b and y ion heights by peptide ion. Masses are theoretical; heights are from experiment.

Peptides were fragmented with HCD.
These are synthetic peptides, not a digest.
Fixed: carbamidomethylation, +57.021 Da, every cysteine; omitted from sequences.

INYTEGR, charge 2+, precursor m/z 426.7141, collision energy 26
175.1190	22	y1
228.1343	367	b2
231.6190	4	y4^2
232.1404	142	y2
313.1506	25	y5^2
361.1830	202	y3
370.1721	11	y6^2
391.1976	24	b3
462.2307	388	y4
492.2453	4	b4
625.2940	999	y5
739.3369	713	y6

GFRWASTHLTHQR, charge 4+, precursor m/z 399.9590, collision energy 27
175.1190	851	y1
181.0996	56	y4^3
205.0972	57	b2
220.6219	135	y3^2
264.4806	143	y6^3
271.1457	63	y4^2
274.1424	62	b4^2
298.1631	79	y7^3
303.1775	424	y2
309.6610	58	b5^2
327.1738	181	y8^3
327.6877	180	y5^2
353.1770	40	b6^2
361.1983	287	b3
396.2172	973	y6^2
440.2365	405	y3
446.7410	391	y7^2
464.9130	511	y11^3
490.2570	898	y8^2
513.9358	280	y12^3
525.7756	268	y9^2
528.7723	50	b9^2
541.2841	999	y4
547.2776	257	b4
579.2961	75	b10^2
618.3147	296	b5
618.8152	72	y10^2
654.3682	670	y5
705.3467	107	b6
791.4271	55	y6
806.3944	68	b7

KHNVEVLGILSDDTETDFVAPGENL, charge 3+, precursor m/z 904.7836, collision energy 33
132.1019	90	y1
246.1448	225	y2
266.1612	57	b2
354.1954	8	b6^2
375.1874	19	y3
380.2041	26	b3
410.7374	10	b7^2
432.2089	20	y4
439.2481	63	b8^2
479.2725	54	b4
495.7902	66	b9^2
529.2617	999	y5
552.3322	24	b10^2
595.8482	8	b11^2
600.2988	212	y6
608.3151	75	b5
653.3617	9	b12^2
707.3835	125	b6
710.8752	27	b13^2
761.3990	32	b14^2
820.4676	111	b7
825.9203	26	b15^2
876.4442	10	b16^2
877.4890	138	b8
933.9576	77	b17^2
990.5731	171	b9
1007.4918	56	b18^2
1057.0260	15	b19^2
1092.5446	18	b20^2
1103.6571	73	b10
1190.6892	14	b11
1305.7162	11	b12

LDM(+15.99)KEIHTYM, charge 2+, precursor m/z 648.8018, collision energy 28
150.0583	255	y1
229.1183	593	b2
313.1216	999	y2
376.1537	244	b3
414.1693	239	y3
442.2207	500	b7^2
461.2286	146	y7^2
492.7446	981	b8^2
504.2487	116	b4
534.7463	982	y8^2
551.2283	546	y4
574.2762	457	b9^2
592.2598	414	y9^2
633.2913	284	b5
664.3123	259	y5
746.3753	254	b6
793.3549	294	y6
883.4342	510	b7
921.4499	402	y7
984.4819	266	b8
1068.4852	135	y8
1183.5122	110	y9

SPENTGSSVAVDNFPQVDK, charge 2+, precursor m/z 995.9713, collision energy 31
147.1128	66	y1
185.0921	162	b2
262.1397	133	y2
314.1347	170	b3
361.2082	173	y3
428.1776	117	b4
489.2667	46	y4
529.2253	110	b5
531.2667	11	y9^2
586.3195	999	y5
673.2787	24	b7
733.3879	149	y6
760.3108	20	b8
839.4076	11	y16^2
847.4308	173	y7
859.3792	31	b9
930.4163	39	b10
952.4553	9	y18^2
962.4578	209	y8
1029.4847	14	b11
1061.5262	149	y9
1132.5634	301	y10
1231.6317	95	y11
1318.6637	113	y12
1405.6958	101	y13
1462.7173	141	y14
1563.7649	52	y15
1677.8079	25	y16